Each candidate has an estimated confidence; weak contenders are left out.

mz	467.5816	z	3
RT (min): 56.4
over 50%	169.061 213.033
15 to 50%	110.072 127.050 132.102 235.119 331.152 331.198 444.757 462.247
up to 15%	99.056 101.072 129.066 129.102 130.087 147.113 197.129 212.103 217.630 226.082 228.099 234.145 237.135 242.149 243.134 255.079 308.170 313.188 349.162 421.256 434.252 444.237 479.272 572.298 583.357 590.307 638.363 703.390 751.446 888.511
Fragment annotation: [(169.061, "b2"), (110.072, "Imm-H"), (331.198, "y3"), (235.119, "internal HP"), (444.757, "y8 2+"), (638.363, "y6"), (147.113, "y1"), (226.082, "b3"), (751.446, "y7"), (234.145, "y2"), (129.102, "y1-H2O"), (888.511, "y8"), (308.170, "internal HIG"), (421.256, "internal HIGI"), (237.135, "internal VH"), (130.087, "y1-NH3"), (313.188, "y3-H2O")]
Top candidate: AN[-17.0265]GSTVHIGIHPSK
Match confidence: 75%
Could also be: none found
Neutral mass: 1399.723 Da

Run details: The study's record names Caenorhabditis elegans and Homo sapiens. Proteins were proteolysed with trypsin. Spectra from Q Exactive HF, fragmentation method HCD.